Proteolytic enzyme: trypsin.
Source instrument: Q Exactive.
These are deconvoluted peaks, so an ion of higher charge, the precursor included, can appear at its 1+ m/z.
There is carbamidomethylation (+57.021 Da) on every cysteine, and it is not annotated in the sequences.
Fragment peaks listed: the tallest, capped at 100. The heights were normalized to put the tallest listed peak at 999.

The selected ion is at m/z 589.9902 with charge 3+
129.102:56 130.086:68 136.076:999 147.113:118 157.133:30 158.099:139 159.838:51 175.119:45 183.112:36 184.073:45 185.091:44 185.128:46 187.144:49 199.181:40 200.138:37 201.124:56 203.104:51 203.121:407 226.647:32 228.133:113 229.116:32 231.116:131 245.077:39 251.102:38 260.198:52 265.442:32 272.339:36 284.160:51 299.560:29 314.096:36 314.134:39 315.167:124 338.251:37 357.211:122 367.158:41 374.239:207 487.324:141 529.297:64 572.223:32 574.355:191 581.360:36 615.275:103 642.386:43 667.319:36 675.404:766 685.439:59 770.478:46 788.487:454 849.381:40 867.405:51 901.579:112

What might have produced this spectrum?
MVETTAYALLTSLNLK, confident, 99%

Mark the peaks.
y1-H2O (129.10); y1-NH3 (130.09); imm Y (136.08); y1 (147.11); AL-CO internal (157.13); SL-H2O internal (183.11); TT-H2O internal (185.09); AL internal (185.13); LN-CO internal (200.14); SL internal (201.12); TT internal (203.10); a2 (203.12); LN internal (228.13); VE internal (229.12); b2 (231.12); y2 (260.20); SLN internal (315.17); y3-NH3 (357.21); y3 (374.24); y4 (487.32); y5 (574.36); b6-H2O (615.28); y6 (675.40); y7-H2O (770.48); y7 (788.49); b8-H2O (849.38); y8 (901.58)

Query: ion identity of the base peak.
The signal at m/z 136.076 corresponds to imm Y, namely the immonium ion of tyrosine.